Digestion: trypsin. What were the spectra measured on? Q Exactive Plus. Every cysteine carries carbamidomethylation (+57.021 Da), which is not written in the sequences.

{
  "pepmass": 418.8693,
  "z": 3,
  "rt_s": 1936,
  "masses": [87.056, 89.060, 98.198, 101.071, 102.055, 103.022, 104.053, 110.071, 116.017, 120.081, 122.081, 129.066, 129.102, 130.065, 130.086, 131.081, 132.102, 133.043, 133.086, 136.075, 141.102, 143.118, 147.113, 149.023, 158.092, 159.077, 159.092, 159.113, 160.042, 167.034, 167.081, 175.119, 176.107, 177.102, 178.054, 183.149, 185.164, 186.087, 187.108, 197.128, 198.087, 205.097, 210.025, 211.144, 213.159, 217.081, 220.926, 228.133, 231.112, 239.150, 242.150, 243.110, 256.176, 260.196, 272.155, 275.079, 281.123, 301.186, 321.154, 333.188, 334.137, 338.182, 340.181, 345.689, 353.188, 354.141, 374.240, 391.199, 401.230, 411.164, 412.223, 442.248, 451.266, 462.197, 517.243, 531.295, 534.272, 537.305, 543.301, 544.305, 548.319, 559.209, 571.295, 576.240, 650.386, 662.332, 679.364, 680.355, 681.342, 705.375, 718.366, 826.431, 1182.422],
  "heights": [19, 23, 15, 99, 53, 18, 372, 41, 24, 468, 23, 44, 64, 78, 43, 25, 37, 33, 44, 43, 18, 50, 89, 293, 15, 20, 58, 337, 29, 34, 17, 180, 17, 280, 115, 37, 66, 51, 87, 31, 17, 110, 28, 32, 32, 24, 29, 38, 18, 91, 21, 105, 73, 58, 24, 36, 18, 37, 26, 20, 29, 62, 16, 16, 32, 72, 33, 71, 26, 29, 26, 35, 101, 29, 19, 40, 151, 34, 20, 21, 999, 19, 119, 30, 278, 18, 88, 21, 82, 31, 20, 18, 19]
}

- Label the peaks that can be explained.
  175.119 y1 +R
338.182 y2 +Y
451.266 y3 +L
548.319 y4 +P
679.364 y5 +M
340.181 y5 2+
205.097 b2 +GF
334.137 b3 +E
576.240 b6 +GGQ
158.092 y1-NH3
321.154 y2-NH3
531.295 y4-NH3
662.332 y5-NH3
517.243 y9-NH3 2+
559.209 b6-NH3
177.102 a2
183.149 int PL-CO
186.087 int GQ
211.144 int PL
243.110 int GGQ
101.071 immonium Q
102.055 immonium E
104.053 immonium M
120.081 immonium F
136.075 immonium Y

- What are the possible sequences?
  {"GFEGGQMPLYR": "99%"}
Further peaks fit a co-eluting peptide: VRWEFCNLK/3 at m/z 417.88, with y1 147.113, b2 256.176, y2 260.196, y3 374.240, y4 534.272, b4 571.295, y5 681.342, b5 718.366